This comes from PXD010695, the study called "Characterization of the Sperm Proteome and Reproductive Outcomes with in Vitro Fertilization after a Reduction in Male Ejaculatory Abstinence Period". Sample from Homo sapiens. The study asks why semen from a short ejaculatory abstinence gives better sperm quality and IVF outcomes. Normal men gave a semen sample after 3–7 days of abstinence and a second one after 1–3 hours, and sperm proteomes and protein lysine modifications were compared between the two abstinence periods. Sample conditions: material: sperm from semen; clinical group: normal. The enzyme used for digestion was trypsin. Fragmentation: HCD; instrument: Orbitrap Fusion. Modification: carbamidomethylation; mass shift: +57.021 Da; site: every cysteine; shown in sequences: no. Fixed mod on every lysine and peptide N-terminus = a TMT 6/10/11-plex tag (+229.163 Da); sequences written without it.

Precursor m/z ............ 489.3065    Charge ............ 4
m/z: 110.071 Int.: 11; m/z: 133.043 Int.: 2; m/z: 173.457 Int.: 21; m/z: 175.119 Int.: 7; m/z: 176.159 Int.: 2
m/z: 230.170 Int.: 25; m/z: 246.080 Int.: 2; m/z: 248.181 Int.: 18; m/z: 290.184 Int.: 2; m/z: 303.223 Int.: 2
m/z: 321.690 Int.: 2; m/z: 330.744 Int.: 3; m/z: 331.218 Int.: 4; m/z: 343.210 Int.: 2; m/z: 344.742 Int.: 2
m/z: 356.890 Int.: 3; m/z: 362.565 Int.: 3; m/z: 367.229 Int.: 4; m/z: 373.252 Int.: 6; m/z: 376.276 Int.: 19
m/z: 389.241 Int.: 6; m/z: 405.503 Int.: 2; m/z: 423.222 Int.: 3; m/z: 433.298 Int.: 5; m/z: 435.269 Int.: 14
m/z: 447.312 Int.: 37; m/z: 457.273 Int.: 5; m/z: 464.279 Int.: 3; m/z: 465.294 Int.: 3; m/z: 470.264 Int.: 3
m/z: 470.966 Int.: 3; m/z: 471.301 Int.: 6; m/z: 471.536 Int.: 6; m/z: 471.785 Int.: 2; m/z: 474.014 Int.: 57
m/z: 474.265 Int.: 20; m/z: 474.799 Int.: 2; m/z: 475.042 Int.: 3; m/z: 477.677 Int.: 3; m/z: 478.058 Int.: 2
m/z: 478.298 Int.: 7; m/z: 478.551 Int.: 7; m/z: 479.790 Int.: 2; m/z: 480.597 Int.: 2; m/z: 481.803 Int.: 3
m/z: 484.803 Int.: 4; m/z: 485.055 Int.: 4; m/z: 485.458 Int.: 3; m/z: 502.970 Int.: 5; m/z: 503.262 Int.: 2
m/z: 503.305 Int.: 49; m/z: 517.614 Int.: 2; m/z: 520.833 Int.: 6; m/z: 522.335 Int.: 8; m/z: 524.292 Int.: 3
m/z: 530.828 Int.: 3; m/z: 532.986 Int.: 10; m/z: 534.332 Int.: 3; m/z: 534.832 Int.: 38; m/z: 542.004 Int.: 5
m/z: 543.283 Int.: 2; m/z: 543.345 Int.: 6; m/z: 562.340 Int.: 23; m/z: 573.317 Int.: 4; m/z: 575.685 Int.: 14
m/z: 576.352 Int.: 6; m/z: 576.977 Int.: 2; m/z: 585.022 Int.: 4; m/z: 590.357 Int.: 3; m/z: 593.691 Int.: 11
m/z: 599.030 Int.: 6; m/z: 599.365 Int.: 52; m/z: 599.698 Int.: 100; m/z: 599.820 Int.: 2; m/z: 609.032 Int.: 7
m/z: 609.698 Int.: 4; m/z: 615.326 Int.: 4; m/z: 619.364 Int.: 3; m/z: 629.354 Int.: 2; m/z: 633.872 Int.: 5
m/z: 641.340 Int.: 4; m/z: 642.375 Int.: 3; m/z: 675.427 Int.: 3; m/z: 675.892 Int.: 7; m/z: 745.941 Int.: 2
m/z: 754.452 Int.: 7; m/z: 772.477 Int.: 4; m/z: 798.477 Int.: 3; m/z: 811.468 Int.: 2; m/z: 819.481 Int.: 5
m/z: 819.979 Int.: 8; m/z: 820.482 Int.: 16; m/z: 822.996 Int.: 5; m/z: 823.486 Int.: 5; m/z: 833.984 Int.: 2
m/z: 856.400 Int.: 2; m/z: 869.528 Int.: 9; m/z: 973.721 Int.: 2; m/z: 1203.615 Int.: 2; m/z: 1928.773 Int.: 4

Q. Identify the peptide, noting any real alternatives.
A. TKGPSRPPLDAK
Posterior probability: 99%

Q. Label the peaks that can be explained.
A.
503.305  b(10)^3+
534.832  b(6)-NH3^2+
447.312  y(2)
230.170  tag ion
562.340  y(3)
376.276  y(1)
435.269  y(6)^2+
869.528  y(6)
754.452  b(10)^2+
543.345  b(6)^2+
373.252  b(3)^2+
633.872  y(10)^2+
542.004  y(11)^3+
772.477  y(5)
484.803  precursor-H2O^4+
485.055  precursor-H2O^4+ iso1
331.218  b(1)
465.294  b(5)^2+
675.427  y(4)
362.565  b(6)^3+
423.222  int. PPLD
745.941  b(10)-NH3^2+
344.742  b(2)^2+
303.223  a(1)

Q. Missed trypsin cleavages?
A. 1: after K2.